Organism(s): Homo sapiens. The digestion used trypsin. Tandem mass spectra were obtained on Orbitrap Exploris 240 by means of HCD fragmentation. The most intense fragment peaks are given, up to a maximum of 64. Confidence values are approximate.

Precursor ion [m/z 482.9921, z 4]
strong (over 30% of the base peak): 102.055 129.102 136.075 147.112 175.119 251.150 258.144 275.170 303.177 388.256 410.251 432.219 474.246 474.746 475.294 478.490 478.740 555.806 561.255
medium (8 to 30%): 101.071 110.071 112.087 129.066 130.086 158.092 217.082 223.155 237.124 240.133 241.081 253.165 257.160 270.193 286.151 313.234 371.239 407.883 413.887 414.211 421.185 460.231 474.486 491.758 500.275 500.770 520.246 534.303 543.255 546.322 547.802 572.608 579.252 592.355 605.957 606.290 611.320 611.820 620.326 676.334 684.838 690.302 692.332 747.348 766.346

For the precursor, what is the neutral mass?
1927.939 Da, i.e. (m/z − 1.00728) × 4.

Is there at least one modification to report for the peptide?
No, there is none to report.

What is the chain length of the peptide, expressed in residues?
A total of 14 residues.

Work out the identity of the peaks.
101.071 imm. Q | 102.055 imm. E | 112.087 imm. R-NH3 | 136.075 imm. Y | 158.092 y1-NH3 | 175.119 y1 | 240.133 internal EK-H2O | 253.165 b2-NH3 | 258.144 internal EK | 270.193 b2 | 286.151 y2-NH3 | 303.177 y2 | 371.239 b3 | 413.887 b9(3+) | 414.211 y3-H2O | 432.219 y3 | 478.490 prec-H2O(4+) | 478.740 prec-NH3(4+) | 491.758 b7(2+) | 520.246 y11(3+) | 534.303 b4 | 543.255 y4-H2O | 555.806 b8(2+) | 561.255 y4 | 611.320 b9-H2O(2+) | 611.820 b9-NH3(2+) | 620.326 b9(2+) | 676.334 b10-NH3(2+) | 690.302 y5

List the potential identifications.
RITYYREKEEEEQR, 0.99

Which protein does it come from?
Eukaryotic translation initiation factor 3 subunit A (EIF3A, Q14152), residues 803 to 816.

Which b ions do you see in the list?
b2, b3, b4, b7, b8 and b9.

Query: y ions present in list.
y1, y2, y3, y4, y5 and y11.

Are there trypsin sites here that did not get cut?
Number missed: 3, directly after R1, R6 and K8.